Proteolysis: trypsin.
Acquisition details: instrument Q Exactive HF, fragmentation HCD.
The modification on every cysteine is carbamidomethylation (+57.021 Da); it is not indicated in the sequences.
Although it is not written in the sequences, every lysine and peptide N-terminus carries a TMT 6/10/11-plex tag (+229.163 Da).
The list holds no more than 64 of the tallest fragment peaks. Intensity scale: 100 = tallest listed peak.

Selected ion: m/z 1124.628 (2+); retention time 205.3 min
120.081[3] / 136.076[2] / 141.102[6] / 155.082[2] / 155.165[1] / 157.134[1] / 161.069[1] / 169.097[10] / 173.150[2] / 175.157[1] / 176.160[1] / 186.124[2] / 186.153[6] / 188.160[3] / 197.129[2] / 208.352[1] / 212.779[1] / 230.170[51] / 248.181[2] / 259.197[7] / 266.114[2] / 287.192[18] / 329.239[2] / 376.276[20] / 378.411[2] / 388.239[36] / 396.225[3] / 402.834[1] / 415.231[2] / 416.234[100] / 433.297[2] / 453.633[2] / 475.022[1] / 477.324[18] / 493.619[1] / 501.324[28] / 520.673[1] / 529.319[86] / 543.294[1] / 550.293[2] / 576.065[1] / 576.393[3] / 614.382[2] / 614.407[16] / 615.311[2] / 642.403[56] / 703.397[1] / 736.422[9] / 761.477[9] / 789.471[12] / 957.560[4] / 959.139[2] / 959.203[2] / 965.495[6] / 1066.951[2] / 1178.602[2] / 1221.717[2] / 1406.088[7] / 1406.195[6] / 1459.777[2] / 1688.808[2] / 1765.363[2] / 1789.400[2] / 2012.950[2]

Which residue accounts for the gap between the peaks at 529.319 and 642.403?
Difference 113.084, in line with leucine or isoleucine (L/I) (residue mass 113.084).

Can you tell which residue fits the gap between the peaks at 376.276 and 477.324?
The difference is 101.048, which corresponds to threonine (T), residue mass 101.048.

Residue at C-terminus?
Lysine, K.

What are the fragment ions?
y1 = 376.28; y2 = 477.32; y3 = 576.39; y4 = 736.42; y6 = 965.50; y8 = 1178.60; y11 = 1459.78; b1 = 287.19; b2 = 416.23; b3 = 529.32; b4 = 642.40; b5 = 789.47; b7 = 957.56; a1 = 259.20; a2 = 388.24; a3 = 501.32; a4 = 614.41; a5 = 761.48; int. PA-CO = 141.10; int. PA = 169.10; int. PAIN = 396.23; imm F = 120.08; whole tag = 230.17

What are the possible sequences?
GELLFPAINVNDCVTK (high)

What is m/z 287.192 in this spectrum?
Peak m/z 287.192 -> b1: the first residue (G), charge 1+.